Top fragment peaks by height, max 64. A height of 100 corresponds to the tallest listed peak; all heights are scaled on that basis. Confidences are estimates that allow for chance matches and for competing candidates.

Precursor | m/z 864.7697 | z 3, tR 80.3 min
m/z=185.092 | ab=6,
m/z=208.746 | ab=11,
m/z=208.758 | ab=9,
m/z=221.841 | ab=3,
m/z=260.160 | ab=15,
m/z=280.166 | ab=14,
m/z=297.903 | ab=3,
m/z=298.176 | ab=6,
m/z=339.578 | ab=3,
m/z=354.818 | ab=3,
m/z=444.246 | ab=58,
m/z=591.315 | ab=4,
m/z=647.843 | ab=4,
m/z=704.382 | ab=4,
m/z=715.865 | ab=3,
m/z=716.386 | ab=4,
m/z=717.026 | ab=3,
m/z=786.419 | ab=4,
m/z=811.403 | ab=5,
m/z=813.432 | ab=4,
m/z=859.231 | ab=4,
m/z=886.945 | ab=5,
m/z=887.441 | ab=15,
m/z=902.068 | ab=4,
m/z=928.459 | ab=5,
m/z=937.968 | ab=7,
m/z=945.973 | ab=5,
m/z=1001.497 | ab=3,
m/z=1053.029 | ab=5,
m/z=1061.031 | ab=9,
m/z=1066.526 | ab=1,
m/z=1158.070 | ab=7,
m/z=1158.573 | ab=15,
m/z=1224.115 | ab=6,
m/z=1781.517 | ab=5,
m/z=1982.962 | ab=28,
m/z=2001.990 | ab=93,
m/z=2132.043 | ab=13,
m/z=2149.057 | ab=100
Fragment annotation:
y2: 260.16
y4: 444.25
y5: 591.32
b12^2+: 647.84
b13^2+: 704.38
b16^2+: 886.95
b18: 2001.99
b18^2+: 1001.50
b19: 2149.06
b2-H2O: 185.09
b17-H2O^2+: 928.46
b19-NH3: 2132.04
b19-NH3^2+: 1066.53
b21-H2O^2+: 1158.07
PSL-H2O internal: 280.17
PSL internal: 298.18
b21-H2O^2+ 13C: 1158.57
Peptide call: TTTRKTPQGPPEIYSDTQFPSLQ [high, 90%]
Monoisotopic mass: 2591.2867 Da | Precursor mass error: +0.2 ppm | Explained intensity: 71% | Backbone bonds with an ion: 6 of 22 | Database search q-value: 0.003 | Species: Homo sapiens | Order not shown by the fragments: T1-E12, Y14-D16, T17-Q18, P20-S21, L22-Q23

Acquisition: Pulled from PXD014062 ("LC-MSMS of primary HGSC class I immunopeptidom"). Sample: Homo sapiens. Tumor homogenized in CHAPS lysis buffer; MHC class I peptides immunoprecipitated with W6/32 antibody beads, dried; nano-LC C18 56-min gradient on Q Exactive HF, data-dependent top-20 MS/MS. Sample details: material: ovarian tumor tissue; clinical group: high-grade serous ovarian carcinoma; extract: MHC class I immunoprecipitated peptides (W6/32). No protease digestion was performed before the peptides were measured. Instrument | Q Exactive HF.